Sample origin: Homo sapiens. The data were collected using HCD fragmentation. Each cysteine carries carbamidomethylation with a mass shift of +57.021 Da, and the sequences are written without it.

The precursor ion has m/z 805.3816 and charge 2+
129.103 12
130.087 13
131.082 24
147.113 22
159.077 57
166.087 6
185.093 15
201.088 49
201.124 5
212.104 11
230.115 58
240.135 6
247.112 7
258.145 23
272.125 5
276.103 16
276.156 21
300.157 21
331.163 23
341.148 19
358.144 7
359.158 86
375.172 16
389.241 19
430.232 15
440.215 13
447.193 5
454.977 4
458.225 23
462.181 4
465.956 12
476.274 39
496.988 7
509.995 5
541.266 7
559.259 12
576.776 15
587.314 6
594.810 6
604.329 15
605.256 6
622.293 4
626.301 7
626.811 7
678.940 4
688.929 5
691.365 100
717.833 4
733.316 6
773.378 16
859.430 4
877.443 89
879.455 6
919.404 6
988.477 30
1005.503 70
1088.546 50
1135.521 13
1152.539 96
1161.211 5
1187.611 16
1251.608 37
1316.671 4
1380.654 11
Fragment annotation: 691.365 is y6 | 1152.539 is y9 | 877.443 is y7 | 359.158 is b4 | 1005.503 is y8 | 230.115 is b3 | 159.077 is b2 | 1088.546 is y9-CH4SO | 201.088 is int. AE | 476.274 is y4 | 1251.608 is y10 | 988.477 is y8-NH3 | 131.082 is a2 | 458.225 is b5 | 331.163 is a4 | 258.145 is y2-H2O | 147.113 is y1 | 276.156 is y2 | 300.157 is int. AEV | 389.241 is y3 | 341.148 is b4-H2O | 276.103 is int. M[Oxidation]Q | 1187.611 is y10-CH4SO | 375.172 is int. VM[Oxidation]Q | 773.378 is precursor-CH4SO++ | 604.329 is y5 | 430.232 is a5 | 576.776 is y9++ | 130.087 is y1-NH3 | 440.215 is b5-H2O | 1135.521 is y9-NH3 | 129.103 is y1-H2O | 212.104 is b3-H2O | 1380.654 is y11 | 247.112 is int. VM[Oxidation] | 541.266 is b6-CH4SO | 733.316 is b7 | 605.256 is b6 | 919.404 is b8 | 447.193 is int. AEVM[Oxidation] | 201.124 is int. SL | 272.125 is int. AAE | 717.833 is y12-NH3++ | 462.181 is int. M[Oxidation]QW | 859.430 is y7-H2O
Call: SAAEVM[Oxidation]QWSQSLEK
Reliability: very strong
Alternatives: -
PTMs: oxidation on M6; Formula: C68H108N18O25S; Calculated mass: 1608.7454 Da; Explained intensity: 91%; Bond coverage: 12 of 13; Protein: Regulator of G-protein signaling 1 (RGS1, Q08116)